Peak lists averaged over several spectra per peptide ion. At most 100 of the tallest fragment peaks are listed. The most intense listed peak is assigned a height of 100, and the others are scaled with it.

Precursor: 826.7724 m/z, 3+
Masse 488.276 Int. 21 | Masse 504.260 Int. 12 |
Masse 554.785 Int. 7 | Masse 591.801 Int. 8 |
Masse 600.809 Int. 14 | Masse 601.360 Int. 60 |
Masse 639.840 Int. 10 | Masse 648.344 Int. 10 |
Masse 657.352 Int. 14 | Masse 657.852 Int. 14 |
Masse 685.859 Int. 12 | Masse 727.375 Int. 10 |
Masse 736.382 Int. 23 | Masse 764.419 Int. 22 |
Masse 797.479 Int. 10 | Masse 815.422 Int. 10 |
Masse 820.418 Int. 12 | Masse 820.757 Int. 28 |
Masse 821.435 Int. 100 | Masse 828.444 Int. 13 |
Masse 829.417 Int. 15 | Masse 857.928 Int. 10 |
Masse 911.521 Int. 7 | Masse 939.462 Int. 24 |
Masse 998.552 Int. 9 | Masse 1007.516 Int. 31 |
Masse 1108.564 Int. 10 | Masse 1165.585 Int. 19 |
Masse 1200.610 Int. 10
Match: KPYVIPVGGSN(+0.98)SLGTWGYIEAIR [confident, 99%]
Molecular formula: C115H176N28O33
Intensity explained: 96%
Order taken from the database: K1-V4, P6-V7, N11-S12, I19-R23
Annotated peaks: {"y6+": 764.419, "y7+": 821.435, "y8+": 1007.516, "y8++": 504.260, "y9+": 1108.564, "y9++": 554.785, "y10+": 1165.585, "y11++": 639.840, "b4+": 488.276, "b5+": 601.360, "b7+": 797.479, "b9+": 911.521, "b10+": 998.552, "b12+": 1200.610, "b12++": 600.809, "b13++": 657.352, "b14++": 685.859, "b15++": 736.382, "b16++": 829.417, "b17++": 857.928, "b18++": 939.462, "b12-H2O++": 591.801, "b13-H2O++": 648.344, "b15-H2O++": 727.375, "b16-H2O++": 820.418, "precursor-H2O+++": 820.757, "b13++ isotope": 657.852}

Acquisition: Source species: Zea mays. Fragmentation = CID.